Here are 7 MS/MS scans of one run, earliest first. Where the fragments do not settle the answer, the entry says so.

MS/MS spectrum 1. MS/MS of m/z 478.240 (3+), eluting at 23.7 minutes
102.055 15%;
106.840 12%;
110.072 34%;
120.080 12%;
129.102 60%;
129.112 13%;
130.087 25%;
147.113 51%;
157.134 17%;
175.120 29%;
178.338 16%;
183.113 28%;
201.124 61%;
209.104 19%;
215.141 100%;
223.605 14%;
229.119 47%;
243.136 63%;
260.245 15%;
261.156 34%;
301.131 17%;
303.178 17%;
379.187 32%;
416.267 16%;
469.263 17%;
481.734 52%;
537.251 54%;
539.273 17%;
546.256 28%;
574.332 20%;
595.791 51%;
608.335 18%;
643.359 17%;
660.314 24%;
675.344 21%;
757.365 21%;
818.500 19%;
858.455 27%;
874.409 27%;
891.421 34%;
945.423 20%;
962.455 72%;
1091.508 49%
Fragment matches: 147.113 -> y1, 261.156 -> y2, 675.344 -> y5, 891.421 -> y7, 962.455 -> y8, 481.734 -> y8++, 1091.508 -> y9, 546.256 -> y9++, 595.791 -> y10++, 660.314 -> y11++, 243.136 -> b2, 129.102 -> y1-H2O, 130.087 -> y1-NH3, 874.409 -> y7-NH3, 945.423 -> y8-NH3, 537.251 -> y9-H2O++, 215.141 -> a2, 201.124 -> int(EV-CO), 229.119 -> int(EV), 102.055 -> imm(E)
Proposed peptides:
1. LEVQ(deam)ATDREENK (99%)
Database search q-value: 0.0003; Residues the ladder does not order: T6-D7, R8-E10

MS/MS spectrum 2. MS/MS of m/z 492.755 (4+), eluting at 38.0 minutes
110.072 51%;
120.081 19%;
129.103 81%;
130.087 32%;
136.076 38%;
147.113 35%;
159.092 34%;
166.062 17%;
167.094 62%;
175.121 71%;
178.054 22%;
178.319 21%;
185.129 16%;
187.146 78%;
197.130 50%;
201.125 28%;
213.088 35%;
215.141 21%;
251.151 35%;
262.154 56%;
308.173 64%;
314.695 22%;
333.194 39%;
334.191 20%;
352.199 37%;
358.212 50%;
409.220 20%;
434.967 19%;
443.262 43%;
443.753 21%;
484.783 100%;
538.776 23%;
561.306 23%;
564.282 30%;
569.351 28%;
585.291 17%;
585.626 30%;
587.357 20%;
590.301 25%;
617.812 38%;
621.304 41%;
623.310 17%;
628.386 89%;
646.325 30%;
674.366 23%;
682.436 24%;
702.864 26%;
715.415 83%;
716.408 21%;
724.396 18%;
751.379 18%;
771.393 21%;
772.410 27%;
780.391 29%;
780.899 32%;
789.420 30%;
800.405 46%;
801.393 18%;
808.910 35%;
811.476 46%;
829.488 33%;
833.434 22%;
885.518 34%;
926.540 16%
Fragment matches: 147.113 -> y1, 333.194 -> y2, 590.301 -> y4, 833.434 -> y6, 617.812 -> y9++, 646.325 -> y10++, 702.864 -> y11++, 808.910 -> y13++, 585.291 -> y14+++, 215.141 -> b2, 352.199 -> b3, 564.282 -> b5, 129.103 -> y1-H2O, 130.087 -> y1-NH3, 751.379 -> y12-H2O++, 197.130 -> b2-H2O, 334.191 -> b3-H2O, 409.220 -> b8-H2O++, 187.146 -> a2, 110.072 -> imm(H), 159.092 -> imm(W), 585.626 -> y14+++ M+1
Proposed peptides:
1. TLHPDLGTDK(cam)DKEQWK (20%)
2. TLHPDLGTD(cam)KDKEQWK (15%)
3. TLH(cam)PDLGTDKDKEQWK (10%)
4. TLHPD(cam)LGTDKDKEQWK (10%)

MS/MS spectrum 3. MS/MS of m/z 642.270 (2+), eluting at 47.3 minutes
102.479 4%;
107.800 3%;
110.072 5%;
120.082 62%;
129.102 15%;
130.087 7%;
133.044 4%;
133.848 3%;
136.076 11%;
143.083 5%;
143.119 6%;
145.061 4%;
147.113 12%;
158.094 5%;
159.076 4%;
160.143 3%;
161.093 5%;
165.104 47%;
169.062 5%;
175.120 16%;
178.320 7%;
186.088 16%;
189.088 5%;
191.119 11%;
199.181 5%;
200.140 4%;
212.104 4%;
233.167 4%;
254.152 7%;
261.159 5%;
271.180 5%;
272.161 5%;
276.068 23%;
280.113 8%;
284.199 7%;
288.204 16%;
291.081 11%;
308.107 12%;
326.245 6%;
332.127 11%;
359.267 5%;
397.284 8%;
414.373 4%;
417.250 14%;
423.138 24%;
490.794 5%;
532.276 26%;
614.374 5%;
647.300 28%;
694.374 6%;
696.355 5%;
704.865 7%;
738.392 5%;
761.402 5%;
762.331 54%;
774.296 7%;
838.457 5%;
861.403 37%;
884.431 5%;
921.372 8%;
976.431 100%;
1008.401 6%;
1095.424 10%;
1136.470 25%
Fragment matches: 175.120 -> y1, 288.204 -> y2, 417.250 -> y3, 532.276 -> y4, 647.300 -> y5, 762.331 -> y6, 861.403 -> y7, 976.431 -> y8, 1136.470 -> y9, 308.107 -> b2, 423.138 -> b3, 158.094 -> y1-NH3, 271.180 -> y2-NH3, 280.113 -> a2, 276.068 -> int(C(cam)N(deam)), 120.082 -> imm(F), 133.044 -> imm(C(cam))
Proposed peptides:
1. FC(cam)N(deam)VDDDELR (99%)
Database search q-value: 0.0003; Residues the ladder does not order: none

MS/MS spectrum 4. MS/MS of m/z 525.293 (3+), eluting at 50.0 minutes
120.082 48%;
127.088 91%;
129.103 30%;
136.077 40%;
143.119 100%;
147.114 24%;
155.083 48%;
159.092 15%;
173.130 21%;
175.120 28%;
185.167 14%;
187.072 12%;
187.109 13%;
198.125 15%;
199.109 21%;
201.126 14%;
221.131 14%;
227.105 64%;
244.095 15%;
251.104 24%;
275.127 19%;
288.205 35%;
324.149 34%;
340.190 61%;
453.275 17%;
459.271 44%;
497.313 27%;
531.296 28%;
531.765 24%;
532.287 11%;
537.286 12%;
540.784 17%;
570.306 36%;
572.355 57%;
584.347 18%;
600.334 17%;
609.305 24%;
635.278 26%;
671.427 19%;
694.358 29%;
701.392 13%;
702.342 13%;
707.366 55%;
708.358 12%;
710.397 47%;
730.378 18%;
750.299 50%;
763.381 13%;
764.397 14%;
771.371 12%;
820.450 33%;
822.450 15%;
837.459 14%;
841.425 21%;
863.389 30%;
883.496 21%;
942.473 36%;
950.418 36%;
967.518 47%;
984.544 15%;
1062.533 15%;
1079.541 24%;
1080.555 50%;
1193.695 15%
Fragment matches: 147.114 -> y1, 570.306 -> y6, 707.366 -> y7, 820.450 -> y8, 967.518 -> y9, 1193.695 -> y11, 710.397 -> y13++, 155.083 -> b2, 531.296 -> b10++, 129.103 -> y1-H2O, 201.126 -> y2-NH3, 701.392 -> y13-H2O++, 127.088 -> a2, 340.190 -> int(PEL), 453.275 -> int(PELL), 120.082 -> imm(F)
Proposed peptides:
1. GPPELLFIHGGHTAK (99%)
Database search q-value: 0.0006; Residues the ladder does not order: G1-P2, P3-E4, G11-A14

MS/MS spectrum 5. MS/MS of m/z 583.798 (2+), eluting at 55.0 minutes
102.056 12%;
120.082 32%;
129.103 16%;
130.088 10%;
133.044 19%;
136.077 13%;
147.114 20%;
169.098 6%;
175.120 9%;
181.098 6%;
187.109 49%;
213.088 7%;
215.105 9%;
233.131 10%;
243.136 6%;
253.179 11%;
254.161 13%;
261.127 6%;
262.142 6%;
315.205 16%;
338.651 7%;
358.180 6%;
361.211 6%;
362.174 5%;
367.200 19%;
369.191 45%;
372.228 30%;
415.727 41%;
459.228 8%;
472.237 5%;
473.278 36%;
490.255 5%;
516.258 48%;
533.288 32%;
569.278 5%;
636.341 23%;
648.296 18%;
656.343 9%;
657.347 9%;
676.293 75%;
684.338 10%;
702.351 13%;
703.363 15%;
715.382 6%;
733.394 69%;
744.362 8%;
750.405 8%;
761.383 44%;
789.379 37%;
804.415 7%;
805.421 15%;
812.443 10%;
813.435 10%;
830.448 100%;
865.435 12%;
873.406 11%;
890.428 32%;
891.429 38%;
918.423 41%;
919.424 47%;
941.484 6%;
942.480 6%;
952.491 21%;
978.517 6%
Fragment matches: 175.120 -> y1, 733.394 -> y6, 367.200 -> y6++, 804.415 -> y7, 215.105 -> b2, 362.174 -> b3, 761.383 -> b7, 890.428 -> b8, 715.382 -> y6-H2O, 744.362 -> b7-NH3, 873.406 -> b8-NH3, 187.109 -> a2, 102.056 -> imm(E), 120.082 -> imm(F), 805.421 -> y7 M+1, 891.429 -> b8 M+1
Proposed peptides:
1. VDFAKAEETR picked at isotope +1 (65%)
2. SVKSLDMEEK picked at isotope +1 (10%)

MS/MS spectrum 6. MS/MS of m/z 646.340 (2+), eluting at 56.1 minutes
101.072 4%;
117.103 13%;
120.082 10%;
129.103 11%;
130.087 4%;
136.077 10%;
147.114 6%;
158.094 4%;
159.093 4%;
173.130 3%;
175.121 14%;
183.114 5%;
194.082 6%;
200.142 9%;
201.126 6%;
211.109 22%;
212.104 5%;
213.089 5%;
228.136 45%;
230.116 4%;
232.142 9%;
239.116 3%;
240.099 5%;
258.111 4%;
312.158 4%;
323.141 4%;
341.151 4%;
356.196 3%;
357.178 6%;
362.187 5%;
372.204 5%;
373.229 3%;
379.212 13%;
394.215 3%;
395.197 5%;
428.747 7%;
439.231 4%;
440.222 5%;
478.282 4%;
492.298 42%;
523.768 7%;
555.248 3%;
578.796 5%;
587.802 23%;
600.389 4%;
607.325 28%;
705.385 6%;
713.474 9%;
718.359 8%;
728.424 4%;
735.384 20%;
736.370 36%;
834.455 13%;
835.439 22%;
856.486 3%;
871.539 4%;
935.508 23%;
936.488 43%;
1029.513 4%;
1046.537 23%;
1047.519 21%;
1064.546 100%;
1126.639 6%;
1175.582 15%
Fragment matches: 175.121 -> y1, 232.142 -> y2, 379.212 -> y3, 492.298 -> y4, 607.325 -> y5, 736.370 -> y6, 835.439 -> y7, 936.488 -> y8, 1064.546 -> y9, 228.136 -> b2, 356.196 -> b3, 158.094 -> y1-NH3, 362.187 -> y3-NH3, 718.359 -> y6-H2O, 1046.537 -> y9-H2O, 1047.519 -> y9-NH3, 523.768 -> y9-H2O++, 1175.582 -> y10-NH3, 587.802 -> y10-H2O++, 211.109 -> b2-NH3, 439.231 -> b4-H2O, 440.222 -> b4-NH3, 200.142 -> a2, 173.130 -> int(TV-CO), 183.114 -> int(TV-H2O), 201.126 -> int(TV), 212.104 -> int(QT-H2O), 230.116 -> int(QT), 101.072 -> imm(Q), 120.082 -> imm(F)
Proposed peptides:
1. VQQTVQ(deam)DLFGR (95%)
Residues the ladder does not order: V1-Q2

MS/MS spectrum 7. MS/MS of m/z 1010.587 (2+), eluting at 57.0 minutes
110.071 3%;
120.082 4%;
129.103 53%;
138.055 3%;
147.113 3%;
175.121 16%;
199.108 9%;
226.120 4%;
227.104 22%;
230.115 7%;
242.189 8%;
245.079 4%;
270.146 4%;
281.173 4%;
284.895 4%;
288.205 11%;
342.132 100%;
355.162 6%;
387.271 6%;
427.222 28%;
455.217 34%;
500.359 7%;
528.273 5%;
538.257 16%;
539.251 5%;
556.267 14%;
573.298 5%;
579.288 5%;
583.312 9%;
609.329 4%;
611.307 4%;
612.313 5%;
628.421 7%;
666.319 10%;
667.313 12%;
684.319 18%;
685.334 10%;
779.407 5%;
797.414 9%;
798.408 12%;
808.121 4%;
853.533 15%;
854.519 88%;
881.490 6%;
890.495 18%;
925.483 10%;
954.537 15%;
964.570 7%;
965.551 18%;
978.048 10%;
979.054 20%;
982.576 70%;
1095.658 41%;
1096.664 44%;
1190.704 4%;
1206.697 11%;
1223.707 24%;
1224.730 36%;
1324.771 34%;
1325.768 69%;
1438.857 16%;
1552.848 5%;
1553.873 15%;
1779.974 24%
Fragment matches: 175.121 -> y1, 288.205 -> y2, 387.271 -> y3, 500.359 -> y4, 628.421 -> y5, 854.519 -> y7, 982.576 -> y8, 1095.658 -> y9, 1223.707 -> y10, 1324.771 -> y11, 1552.848 -> y13, 242.189 -> b2, 583.312 -> b5, 965.551 -> y8-NH3, 1206.697 -> y10-NH3, 881.490 -> y15-NH3++, 342.132 -> int(PED), 355.162 -> int(QPQ(deam)), 455.217 -> int(PEDI), 556.267 -> int(PEDIT), 1096.664 -> y9 M+1
Proposed peptides:
1. LKPEDITQIQPQ(deam)QLVLR (90%)
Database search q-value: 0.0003; Residues the ladder does not order: L1-K2, P3-E4, P11-Q12

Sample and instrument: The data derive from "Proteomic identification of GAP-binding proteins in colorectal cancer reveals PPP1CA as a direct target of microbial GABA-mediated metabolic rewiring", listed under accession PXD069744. The biological source of the sample is Homo sapiens. The study looks for proteins that bind glyceraldehyde-3-phosphate (GAP) in colorectal cancer cells, as part of work linking microbial GABA, TPI1-generated GAP and YAP signalling in obesity-associated colorectal cancer. RKO cell lysates were incubated with GAP or DMSO vehicle in a drug affinity responsive target stability (DARTS) experiment, with three replicates each, and analysed by label-free proteomics. Experimental condition: strain: RKO; material: cell lysate; health: colorectal cancer; treatment: glyceraldehyde 3-phosphate. Protease used: trypsin. Which instrument and fragmentation? Orbitrap Fusion Lumos and HCD.